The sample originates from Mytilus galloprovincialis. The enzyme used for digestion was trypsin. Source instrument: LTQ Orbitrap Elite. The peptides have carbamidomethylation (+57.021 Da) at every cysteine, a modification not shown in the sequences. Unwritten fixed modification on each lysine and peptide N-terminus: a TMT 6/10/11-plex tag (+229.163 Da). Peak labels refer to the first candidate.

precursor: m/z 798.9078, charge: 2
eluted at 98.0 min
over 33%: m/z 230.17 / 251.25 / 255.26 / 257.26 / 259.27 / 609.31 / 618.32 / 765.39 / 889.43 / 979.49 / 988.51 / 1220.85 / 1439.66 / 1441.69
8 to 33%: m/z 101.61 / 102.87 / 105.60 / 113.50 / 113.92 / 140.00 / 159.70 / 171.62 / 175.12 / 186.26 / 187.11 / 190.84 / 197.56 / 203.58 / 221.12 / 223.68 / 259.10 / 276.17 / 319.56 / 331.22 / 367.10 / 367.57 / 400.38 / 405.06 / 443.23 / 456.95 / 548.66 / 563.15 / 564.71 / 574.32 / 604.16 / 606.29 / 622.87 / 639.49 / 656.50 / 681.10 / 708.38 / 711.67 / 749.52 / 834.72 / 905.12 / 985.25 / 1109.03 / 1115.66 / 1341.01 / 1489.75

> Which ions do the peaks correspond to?
988.51 → y9
979.49 → b7
609.31 → b3
618.32 → y5
889.43 → y8
230.17 → tag ion
765.39 → b5
276.17 → y2
175.12 → y1
708.38 → b4
331.22 → b1

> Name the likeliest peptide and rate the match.
TYDVGVDVNETR (almost certain)

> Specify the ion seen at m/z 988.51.
The ion y9 accounts for m/z 988.51: the last 9 residues (VGVDVNETR), charge 1+.

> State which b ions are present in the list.
b1, b3, b4, b5 and b7.

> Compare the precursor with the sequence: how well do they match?
Expected m/z 798.9070; deviation +1.0 ppm.